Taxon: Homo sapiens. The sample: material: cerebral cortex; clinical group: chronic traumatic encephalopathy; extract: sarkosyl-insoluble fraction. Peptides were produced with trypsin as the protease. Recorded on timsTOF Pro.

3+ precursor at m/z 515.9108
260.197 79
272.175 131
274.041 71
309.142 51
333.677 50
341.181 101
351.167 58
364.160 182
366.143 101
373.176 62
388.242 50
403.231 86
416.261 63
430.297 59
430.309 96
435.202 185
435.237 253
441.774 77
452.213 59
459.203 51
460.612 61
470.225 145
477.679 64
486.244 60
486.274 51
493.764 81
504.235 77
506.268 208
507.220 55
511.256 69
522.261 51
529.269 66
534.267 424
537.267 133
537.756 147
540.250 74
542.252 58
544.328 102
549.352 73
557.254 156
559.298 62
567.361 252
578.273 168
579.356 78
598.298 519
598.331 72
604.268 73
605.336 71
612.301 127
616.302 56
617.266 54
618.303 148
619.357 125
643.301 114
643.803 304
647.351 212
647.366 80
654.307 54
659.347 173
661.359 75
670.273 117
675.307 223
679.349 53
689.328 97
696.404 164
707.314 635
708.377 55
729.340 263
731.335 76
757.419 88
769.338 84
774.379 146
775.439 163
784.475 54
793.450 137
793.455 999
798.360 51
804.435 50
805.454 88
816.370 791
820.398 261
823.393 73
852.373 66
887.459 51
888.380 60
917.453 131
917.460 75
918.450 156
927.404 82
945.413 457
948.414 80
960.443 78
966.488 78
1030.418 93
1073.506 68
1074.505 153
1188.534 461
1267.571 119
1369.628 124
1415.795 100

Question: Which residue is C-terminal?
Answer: R = arginine.

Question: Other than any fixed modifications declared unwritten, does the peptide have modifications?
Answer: Yes. The peptide carries the following: oxidation on M2.

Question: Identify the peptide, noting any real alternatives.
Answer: LM[Oxidation]PDKESMYYPR
Assignment confidence: high

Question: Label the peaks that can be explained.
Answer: y6 (816.370), y4 (598.298), y9 (1188.534), y7 (945.413), y5 (729.340), y3 (435.237), internal PDKES (557.254), internal PDKE (470.225), y2 (272.175), y10-H2O (1267.571), y10(2+) (643.301), internal PDK (341.181), y7-H2O (927.404), b8 (948.414), y8 (1073.506), y6-H2O (798.360)